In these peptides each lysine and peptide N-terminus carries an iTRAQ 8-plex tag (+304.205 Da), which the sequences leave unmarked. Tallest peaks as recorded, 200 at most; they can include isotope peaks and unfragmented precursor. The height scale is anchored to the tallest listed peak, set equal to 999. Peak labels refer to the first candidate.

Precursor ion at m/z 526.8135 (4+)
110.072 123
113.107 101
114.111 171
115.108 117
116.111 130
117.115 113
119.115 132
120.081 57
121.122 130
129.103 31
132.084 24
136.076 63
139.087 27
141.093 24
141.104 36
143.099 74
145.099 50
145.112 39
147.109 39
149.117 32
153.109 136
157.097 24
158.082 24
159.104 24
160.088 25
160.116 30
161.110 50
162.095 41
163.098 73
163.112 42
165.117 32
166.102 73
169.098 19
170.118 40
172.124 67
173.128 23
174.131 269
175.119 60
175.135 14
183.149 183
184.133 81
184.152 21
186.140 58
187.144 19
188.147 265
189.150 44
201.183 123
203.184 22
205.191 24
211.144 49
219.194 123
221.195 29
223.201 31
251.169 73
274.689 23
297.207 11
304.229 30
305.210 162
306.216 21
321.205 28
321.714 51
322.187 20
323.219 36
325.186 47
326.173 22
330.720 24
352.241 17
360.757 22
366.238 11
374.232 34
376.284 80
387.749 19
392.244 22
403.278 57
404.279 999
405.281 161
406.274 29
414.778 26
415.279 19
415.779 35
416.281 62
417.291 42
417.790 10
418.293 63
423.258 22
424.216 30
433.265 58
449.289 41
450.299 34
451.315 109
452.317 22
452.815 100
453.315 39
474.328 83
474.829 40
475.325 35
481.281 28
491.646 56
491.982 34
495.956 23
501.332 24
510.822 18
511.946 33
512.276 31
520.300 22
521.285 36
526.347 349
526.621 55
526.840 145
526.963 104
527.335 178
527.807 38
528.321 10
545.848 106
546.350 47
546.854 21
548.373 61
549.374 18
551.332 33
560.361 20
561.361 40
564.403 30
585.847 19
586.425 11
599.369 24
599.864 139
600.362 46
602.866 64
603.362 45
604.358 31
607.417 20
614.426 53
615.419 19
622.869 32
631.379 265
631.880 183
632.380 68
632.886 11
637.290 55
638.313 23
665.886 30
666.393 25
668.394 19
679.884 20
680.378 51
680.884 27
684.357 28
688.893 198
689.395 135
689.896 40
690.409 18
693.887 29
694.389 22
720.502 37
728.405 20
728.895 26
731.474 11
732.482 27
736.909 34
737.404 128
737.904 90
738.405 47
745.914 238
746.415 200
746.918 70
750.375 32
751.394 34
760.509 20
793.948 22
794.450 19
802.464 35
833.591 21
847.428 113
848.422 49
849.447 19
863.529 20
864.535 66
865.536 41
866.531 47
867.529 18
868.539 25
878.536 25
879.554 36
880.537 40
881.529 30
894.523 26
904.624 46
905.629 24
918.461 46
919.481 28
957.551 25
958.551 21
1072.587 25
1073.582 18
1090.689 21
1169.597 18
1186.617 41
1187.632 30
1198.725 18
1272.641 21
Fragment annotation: y1 +R at 175.119, y2 +K at 607.417, y3 +L at 720.502, y3++ at 360.757, y4 +I at 833.591, y5 +A at 904.624, y5++ at 452.815, y7 +GE at 1090.689, y7++ at 545.848, y8++ +N at 602.866, y9++ +G at 631.379, y10++ +D at 688.893, y11++ +N at 745.914, y12++ +I at 802.464, b1 +V at 404.279, b2 +P at 501.332, y3-NH3++ at 352.241, y9-NH3++ at 622.869, y10-H2O++ at 679.884, y10-NH3++ at 680.378, y11-H2O++ at 736.909, y11-NH3++ at 737.404, y12-NH3++ at 793.948, a1 at 376.284, a3 at 586.425, internal-PIN at 325.186, tag ion at 305.210, reporter at 113.107, reporter at 114.111, reporter at 115.108, reporter at 116.111, reporter at 117.115, reporter at 119.115, reporter at 121.122, tag ion 13C at 306.216, b1 13C at 405.281, y5++ 13C at 453.315, y7++ 13C at 546.350, y7++ 13C2 at 546.854, y8++ 13C at 603.362, y9++ 13C at 631.880, y9++ 13C2 at 632.380, y9++ 13C3 at 632.886, y10-NH3++ 13C at 680.884, y10++ 13C at 689.395, y10++ 13C2 at 689.896, y11-NH3++ 13C at 737.904, y11-NH3++ 13C2 at 738.405, y11++ 13C at 746.415, y11++ 13C2 at 746.918, y12-NH3++ 13C at 794.450, y5 13C at 905.629
Top hit: VPINDGNGEAILKR (0.99)
Mods: only the fixed ones; Elemental formula: C78[13C]14H158N26[15N]2O27; Calculated mass: 2103.2262 Da; Mass error: -0.6 ppm; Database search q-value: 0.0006; Neutral mass: 2103.225 Da

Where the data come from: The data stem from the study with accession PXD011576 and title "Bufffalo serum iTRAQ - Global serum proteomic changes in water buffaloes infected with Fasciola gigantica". Sample source (organism): Bos taurus. Conditions of this sample: material: serum; extract: abundant protein depletion (ProteoMiner), tryptic peptides. Digested with trypsin. MS2 spectra: HCD, acquired on LTQ Orbitrap.